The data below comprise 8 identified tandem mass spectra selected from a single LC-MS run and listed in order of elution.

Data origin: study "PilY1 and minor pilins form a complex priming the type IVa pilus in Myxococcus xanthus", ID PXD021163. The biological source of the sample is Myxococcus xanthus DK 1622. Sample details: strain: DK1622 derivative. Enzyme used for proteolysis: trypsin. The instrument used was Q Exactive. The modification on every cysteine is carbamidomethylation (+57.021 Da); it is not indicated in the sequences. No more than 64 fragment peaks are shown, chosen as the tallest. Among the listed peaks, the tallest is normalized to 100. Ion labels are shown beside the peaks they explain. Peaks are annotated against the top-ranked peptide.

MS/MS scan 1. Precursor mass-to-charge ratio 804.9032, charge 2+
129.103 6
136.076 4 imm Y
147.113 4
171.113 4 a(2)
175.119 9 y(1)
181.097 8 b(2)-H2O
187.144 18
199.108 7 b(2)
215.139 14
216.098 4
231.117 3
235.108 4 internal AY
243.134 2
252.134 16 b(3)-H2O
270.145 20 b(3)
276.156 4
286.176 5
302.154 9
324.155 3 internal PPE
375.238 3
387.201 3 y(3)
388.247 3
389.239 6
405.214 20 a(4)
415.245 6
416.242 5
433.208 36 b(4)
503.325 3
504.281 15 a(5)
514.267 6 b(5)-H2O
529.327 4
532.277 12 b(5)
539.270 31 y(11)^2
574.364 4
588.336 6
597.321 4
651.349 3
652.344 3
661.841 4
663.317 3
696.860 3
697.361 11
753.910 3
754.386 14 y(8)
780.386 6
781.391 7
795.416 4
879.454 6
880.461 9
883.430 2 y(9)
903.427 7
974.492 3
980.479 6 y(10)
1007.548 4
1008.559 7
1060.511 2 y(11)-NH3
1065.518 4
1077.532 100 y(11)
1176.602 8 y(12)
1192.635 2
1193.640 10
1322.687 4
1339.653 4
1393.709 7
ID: PTAYVPPEPGGGVPDR 0.98

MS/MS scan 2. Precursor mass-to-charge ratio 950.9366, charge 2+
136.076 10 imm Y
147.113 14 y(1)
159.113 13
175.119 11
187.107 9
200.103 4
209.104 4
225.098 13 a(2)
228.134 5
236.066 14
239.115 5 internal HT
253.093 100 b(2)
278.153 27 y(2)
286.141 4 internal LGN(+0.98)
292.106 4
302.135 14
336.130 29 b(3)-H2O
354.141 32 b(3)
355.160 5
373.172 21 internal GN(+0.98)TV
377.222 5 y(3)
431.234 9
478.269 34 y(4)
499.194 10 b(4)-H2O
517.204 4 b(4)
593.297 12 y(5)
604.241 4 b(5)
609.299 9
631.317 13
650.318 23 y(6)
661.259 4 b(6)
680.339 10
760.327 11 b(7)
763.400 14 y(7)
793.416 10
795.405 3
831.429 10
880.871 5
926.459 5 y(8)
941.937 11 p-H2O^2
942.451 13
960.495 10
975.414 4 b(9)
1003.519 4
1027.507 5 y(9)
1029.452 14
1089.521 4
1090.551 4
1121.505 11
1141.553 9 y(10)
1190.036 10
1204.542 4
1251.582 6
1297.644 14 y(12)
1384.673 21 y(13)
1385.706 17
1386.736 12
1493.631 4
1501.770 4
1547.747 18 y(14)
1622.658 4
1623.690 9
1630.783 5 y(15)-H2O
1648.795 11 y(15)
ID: DHTYSGVNTYLGN(+0.98)TVMK 0.99

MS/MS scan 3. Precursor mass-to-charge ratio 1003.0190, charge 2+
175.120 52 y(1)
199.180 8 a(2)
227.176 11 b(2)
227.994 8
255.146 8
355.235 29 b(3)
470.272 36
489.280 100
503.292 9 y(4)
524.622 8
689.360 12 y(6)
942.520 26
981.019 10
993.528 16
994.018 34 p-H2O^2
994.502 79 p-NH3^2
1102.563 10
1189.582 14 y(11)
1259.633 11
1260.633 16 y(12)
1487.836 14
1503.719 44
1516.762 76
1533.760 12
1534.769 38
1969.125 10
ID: IIQVQYASAQDVAN(+0.98)TVQR 0.85

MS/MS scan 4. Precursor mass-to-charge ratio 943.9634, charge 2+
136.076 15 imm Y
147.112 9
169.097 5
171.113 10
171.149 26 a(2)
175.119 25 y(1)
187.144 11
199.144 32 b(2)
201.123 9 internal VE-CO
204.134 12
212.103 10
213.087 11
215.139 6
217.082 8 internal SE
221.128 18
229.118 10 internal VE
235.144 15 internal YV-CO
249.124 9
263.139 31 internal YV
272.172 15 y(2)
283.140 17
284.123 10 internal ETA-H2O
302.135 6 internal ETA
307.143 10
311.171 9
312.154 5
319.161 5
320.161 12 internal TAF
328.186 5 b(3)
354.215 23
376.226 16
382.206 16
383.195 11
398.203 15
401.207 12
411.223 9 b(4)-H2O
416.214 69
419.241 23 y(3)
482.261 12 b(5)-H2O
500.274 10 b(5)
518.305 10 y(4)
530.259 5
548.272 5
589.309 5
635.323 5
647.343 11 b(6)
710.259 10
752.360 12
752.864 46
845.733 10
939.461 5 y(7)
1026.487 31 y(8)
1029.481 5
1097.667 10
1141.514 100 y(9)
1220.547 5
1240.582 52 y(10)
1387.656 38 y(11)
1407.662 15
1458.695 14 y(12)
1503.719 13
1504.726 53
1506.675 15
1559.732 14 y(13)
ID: VVETAFVN(+0.98)SEEYVFPR 0.99

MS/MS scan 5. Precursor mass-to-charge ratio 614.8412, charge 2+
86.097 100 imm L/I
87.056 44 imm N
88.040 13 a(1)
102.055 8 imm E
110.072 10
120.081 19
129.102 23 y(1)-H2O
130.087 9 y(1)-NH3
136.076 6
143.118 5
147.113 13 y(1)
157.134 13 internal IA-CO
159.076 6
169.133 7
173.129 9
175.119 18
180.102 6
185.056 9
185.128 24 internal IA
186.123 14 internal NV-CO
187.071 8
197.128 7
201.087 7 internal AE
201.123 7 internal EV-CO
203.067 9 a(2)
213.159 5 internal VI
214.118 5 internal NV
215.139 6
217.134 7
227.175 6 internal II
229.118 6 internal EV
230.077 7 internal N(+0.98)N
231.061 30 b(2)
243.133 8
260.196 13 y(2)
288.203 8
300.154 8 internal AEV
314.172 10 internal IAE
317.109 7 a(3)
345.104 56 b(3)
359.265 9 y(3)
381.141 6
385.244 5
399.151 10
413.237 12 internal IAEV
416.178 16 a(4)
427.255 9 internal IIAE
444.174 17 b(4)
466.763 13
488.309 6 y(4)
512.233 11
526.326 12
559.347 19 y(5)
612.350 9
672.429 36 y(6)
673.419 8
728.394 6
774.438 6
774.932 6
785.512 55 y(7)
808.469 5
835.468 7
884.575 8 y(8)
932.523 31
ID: DN(+0.98)NVIIAEVLK 0.90 / DNN(+0.98)VIIAEVLK 0.10

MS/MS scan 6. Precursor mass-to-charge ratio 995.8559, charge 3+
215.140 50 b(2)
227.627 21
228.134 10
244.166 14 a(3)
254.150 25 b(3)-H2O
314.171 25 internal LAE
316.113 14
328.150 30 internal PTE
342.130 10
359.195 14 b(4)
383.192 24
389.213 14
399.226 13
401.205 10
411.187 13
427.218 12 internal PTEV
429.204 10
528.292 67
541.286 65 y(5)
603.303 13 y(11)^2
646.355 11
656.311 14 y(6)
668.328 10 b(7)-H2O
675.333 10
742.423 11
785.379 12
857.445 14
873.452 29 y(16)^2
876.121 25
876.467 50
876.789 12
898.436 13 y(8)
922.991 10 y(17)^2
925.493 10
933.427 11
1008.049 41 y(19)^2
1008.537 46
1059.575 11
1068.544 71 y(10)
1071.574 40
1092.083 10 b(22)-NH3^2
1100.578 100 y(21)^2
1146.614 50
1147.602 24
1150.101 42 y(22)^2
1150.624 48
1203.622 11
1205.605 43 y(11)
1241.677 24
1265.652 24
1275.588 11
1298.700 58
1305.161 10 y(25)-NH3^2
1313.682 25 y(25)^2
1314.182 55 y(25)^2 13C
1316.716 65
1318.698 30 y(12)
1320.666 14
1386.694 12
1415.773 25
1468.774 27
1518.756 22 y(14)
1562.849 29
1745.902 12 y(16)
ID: ITGSPTEVGQGLVNLAELHGLLEDHAASR selected as M+1 0.99

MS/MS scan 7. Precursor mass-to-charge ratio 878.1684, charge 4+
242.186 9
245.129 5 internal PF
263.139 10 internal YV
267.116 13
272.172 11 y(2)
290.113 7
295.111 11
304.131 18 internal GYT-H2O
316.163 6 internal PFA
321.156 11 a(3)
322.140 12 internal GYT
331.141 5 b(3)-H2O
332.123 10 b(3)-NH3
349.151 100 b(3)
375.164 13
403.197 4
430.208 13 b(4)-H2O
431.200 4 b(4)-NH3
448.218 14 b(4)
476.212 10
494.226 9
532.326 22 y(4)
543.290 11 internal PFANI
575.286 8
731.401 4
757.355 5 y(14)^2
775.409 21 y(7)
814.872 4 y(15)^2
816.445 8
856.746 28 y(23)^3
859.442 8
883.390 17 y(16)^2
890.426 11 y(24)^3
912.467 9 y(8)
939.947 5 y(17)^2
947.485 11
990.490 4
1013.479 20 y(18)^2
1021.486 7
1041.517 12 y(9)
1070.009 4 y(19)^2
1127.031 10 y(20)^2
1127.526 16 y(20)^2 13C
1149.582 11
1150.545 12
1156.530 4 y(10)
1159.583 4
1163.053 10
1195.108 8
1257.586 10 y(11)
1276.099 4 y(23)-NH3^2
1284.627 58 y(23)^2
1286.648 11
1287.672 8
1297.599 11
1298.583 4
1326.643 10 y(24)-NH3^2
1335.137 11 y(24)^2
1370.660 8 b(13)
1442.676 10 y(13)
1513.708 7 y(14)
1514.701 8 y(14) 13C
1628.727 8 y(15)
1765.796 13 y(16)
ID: NAYVGYTATPFANIFIHDAGQTDEHGADLFPR selected as M+1 0.90 / NAYVGYTATPFAN(+0.98)IFIHDAGQTDEHGADLFPR 0.10

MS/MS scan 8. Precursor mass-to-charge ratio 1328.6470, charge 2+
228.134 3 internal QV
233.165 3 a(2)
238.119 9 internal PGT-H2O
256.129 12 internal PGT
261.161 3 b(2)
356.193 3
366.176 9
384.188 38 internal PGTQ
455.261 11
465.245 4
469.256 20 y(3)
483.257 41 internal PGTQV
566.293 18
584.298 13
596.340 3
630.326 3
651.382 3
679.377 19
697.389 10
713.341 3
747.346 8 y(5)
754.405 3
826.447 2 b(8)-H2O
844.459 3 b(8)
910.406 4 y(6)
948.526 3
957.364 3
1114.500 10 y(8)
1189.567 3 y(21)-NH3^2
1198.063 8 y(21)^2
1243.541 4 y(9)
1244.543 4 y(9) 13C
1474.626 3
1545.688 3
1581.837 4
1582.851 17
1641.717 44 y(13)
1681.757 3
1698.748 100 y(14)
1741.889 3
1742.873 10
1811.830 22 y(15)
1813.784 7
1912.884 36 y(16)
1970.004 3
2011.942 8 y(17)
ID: LFPGTQVTIGPATEEGFYYDFFR selected as M+1 0.99